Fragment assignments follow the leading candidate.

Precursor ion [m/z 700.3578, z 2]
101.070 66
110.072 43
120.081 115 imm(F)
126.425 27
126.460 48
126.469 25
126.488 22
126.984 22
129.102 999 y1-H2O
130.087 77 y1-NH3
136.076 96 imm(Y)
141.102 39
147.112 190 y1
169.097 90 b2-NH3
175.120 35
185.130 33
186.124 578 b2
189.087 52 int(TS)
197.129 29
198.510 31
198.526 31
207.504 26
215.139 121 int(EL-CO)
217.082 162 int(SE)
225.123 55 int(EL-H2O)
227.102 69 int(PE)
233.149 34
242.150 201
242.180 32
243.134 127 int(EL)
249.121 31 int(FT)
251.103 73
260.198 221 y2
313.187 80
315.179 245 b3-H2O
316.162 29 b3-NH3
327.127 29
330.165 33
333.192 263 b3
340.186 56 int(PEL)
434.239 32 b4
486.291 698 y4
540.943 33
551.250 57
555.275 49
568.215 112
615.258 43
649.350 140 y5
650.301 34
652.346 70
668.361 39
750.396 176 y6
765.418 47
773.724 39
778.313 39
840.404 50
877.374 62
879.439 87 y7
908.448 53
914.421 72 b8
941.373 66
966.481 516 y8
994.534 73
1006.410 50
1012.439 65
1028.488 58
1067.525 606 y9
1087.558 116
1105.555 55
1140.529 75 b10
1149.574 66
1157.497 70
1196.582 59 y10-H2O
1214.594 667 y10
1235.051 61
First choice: GKFTSETYPELK, probability 99%
Modified residues: none
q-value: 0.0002
From protein: D-lactate dehydrogenase (cytochrome) (SMACR_02202, A0A8S8ZRL6)
Protein positions: 58-69
Organism: Sordaria macrospora
Measured neutral mass: 1398.701 Da
Order taken from the database: G1-K2, P9-E10

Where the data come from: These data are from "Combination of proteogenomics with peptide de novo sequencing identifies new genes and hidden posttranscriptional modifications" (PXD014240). The sample is from Sordaria macrospora. Experimental condition: strain: R19027 (wild type); genotype: wild type; genome: PRJNA391581; material: mycelium; time: 7 days; medium: BMM liquid medium; method: trypsin digestion, pH 8. Digestion: trypsin.